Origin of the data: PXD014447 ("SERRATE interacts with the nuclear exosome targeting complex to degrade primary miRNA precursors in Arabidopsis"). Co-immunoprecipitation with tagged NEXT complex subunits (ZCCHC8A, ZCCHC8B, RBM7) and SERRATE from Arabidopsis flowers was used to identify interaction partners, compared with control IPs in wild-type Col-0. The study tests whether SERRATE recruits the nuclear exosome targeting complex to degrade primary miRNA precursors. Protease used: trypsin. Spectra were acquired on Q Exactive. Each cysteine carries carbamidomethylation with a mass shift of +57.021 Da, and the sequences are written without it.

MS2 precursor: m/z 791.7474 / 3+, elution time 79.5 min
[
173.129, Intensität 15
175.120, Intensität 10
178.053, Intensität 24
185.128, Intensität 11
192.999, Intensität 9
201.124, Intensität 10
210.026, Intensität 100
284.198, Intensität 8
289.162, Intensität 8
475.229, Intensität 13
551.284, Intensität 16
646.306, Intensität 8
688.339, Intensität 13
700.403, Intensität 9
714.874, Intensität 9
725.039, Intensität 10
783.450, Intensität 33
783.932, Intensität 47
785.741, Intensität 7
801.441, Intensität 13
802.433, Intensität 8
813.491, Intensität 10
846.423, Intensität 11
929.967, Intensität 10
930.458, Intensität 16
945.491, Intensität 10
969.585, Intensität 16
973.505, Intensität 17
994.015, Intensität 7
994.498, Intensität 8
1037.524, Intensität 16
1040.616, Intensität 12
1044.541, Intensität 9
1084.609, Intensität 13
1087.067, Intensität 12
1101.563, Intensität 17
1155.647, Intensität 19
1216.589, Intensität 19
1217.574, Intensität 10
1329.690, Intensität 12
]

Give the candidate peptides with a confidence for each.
{"VTVSKDDTVVLDGAGDKQAIGER": "secure, 99%"}

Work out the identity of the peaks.
173.13 a2, 175.12 y1, 201.12 b2, 551.28 y11^2, 714.87 y14^2, 725.04 y21^3, 783.45 y7-H2O, 785.74 p-H2O^3, 846.42 b8, 929.97 y18^2, 945.49 b9, 973.51 y9, 994.02 y19^2, 1037.52 y20^2, 1044.54 b10, 1087.07 y21^2, 1101.56 y11, 1216.59 y12, 1329.69 b13